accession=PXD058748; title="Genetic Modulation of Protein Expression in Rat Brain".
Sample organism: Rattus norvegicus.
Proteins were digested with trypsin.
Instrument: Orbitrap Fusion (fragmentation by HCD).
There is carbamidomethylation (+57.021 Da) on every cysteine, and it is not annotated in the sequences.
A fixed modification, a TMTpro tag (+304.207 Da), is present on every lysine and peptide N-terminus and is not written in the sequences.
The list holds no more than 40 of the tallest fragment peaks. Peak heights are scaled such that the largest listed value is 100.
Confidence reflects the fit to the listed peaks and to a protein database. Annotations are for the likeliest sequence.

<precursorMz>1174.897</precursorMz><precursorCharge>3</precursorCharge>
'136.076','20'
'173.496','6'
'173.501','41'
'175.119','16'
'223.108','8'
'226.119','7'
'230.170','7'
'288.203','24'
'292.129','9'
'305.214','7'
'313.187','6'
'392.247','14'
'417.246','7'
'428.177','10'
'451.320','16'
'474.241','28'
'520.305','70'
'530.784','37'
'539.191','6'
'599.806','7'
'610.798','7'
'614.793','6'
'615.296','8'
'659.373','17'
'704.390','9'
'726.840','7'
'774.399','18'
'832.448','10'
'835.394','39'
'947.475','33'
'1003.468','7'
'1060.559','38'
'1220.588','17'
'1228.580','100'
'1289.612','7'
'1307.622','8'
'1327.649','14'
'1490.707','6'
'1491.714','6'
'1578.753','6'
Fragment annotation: immonium Y = 136.076; y1 = 175.119; QP internal = 226.119; y2 = 288.203; YQ internal = 292.129; tag ion = 305.214; QAL internal = 313.187; b1 = 392.247; y3 = 417.246; PSQD internal = 428.177; b2 = 520.305; CSYQ internal = 539.191; y10^2 = 614.793; y10^2 M+1 = 615.296; y5 = 659.373; b4 = 704.390; y6 = 774.399; b5 = 832.448; b6 = 947.475; y8 = 1003.468; b7 = 1060.559; b8 = 1220.588; y10 = 1228.580; b9-18 = 1289.612; b9 = 1307.622; y11 = 1327.649; y12 = 1490.707; y12 M+1 = 1491.714
Proposed sequence: SQPSQDLCSYQALYSYVPQNDDELELR
Certainty: 99%
Other contenders: none
PTMs: only the fixed ones
Cleavages seen: 17 of 26
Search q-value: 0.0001
Residues whose order the peaks leave open: P3-S4, Y10-S15, P18-Q19, N20-D21, E23-L24